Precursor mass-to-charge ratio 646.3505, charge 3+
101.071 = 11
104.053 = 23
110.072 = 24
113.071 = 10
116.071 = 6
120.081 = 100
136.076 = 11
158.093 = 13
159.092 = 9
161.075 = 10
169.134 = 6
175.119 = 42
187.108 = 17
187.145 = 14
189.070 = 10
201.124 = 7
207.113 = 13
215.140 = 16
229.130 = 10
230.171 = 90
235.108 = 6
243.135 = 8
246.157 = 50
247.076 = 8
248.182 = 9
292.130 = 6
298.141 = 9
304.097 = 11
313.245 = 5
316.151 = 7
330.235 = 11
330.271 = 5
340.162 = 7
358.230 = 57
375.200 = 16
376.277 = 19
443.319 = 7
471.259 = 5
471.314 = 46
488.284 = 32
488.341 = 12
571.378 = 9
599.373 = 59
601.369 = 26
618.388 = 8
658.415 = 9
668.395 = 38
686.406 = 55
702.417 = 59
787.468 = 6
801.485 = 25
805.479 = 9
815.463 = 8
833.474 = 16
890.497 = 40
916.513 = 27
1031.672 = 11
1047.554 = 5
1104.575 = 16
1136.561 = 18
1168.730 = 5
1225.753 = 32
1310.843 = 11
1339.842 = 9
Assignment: (+229.16)-QLQSFGMDVTLLEAR
Assignment confidence: 99%
Elemental formula: C82[13C]4H142N21[15N]O26S | Calculated monoisotopic mass: 1936.0291 Da | Share of listed intensity explained: 83% | Cleavages seen: 14 of 14 | Protein: Lysine-specific histone demethylase 1A (KDM1A, O60341) | Position in protein: 296-310 | Protein's organism: Homo sapiens
Ion assignments:
175.12,y1
246.16,y2
375.20,y3
488.28,y4
601.37,y5
702.42,y6
801.49,y7
916.51,y8
1047.55,y9
1104.58,y10
358.23,b1
471.31,b2
599.37,b3
686.41,b4
833.47,b5
890.50,b6
1136.56,b8
158.09,y1-NH3
229.13,y2-NH3
471.26,y4-NH3
668.40,b4-H2O
815.46,b5-H2O
330.24,a1
443.32,a2
571.38,a3
658.42,a4
805.48,a5
161.08,internal-GM-CO
187.15,internal-TL-CO
189.07,internal-GM
201.12,internal-VT
207.11,internal-SF-CO
215.14,internal-TL
235.11,internal-SF
243.14,internal-LE
247.08,internal-MD
292.13,internal-SFG
298.14,internal-DVT-H2O
304.10,internal-GMD
316.15,internal-DVT
101.07,Q immonium
104.05,M immonium
120.08,F immonium
230.17,tag ion

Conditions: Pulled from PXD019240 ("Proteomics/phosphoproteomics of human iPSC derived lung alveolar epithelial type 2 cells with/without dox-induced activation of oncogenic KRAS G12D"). Organism of origin: Homo sapiens. Conditions of this sample: strain: iPSC line with NKX2-1 GFP and SFTPC tdTomato reporters; material: iPSC-derived alveolar epithelial type 2 cells; genotype: doxycycline-inducible KRAS G12D in AAVS1; extract: whole proteome; tmt mix: doxycycline vs vehicle. The protein sample was treated with trypsin for digestion. Instrument used: Q Exactive HF-X. Fragments with a clear isotope pattern were recalculated as singly charged ions.